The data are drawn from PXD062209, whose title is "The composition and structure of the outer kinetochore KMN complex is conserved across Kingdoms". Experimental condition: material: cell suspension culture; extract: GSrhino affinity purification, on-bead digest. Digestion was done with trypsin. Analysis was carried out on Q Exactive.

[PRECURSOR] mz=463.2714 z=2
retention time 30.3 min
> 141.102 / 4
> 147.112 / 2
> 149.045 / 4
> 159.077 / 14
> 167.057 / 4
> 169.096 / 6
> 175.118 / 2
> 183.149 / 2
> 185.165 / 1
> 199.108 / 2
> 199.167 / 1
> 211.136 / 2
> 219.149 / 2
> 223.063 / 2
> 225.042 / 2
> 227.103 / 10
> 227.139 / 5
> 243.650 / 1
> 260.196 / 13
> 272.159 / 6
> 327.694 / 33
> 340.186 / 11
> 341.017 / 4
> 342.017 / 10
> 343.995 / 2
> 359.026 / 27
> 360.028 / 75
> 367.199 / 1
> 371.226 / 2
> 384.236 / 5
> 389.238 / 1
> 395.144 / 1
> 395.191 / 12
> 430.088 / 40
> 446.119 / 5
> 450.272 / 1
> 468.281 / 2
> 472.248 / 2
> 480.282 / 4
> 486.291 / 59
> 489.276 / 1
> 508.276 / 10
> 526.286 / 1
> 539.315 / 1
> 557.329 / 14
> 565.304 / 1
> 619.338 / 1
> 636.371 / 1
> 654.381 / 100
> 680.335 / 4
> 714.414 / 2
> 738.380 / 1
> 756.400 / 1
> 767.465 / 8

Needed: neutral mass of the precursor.
924.528 Da, which is the difference m/z − 1.00728 multiplied by 2.

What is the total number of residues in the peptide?
9 amino acid residues.

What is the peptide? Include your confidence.
SALPAPELK
Reliability: 0.99

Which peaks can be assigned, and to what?
654.381 is y6, 486.291 is y4, 327.694 is y6++, 159.077 is b2, 557.329 is y5, 260.196 is y2, 395.191 is internal PAPE, 340.186 is internal PEL, 227.103 is internal PE, 508.276 is internal PAPEL, 767.465 is y7, 169.096 is internal PA, 272.159 is b3, 384.236 is y7++, 141.102 is internal PA-CO, 468.281 is y4-H2O, 147.112 is y1, 371.226 is y3-H2O, 199.108 is internal PE-CO, 389.238 is y3, 243.650 is y4++, 539.315 is y5-H2O, 636.371 is y6-H2O

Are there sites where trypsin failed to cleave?
None present.

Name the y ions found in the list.
y1, y2, y3, y4, y5, y6 and y7.

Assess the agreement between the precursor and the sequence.
With a calculated m/z of 463.2713, the error comes to +0.2 ppm.

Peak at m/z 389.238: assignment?
Peak at m/z 389.238, assigned y3: the last 3 residues (ELK), charge 1+.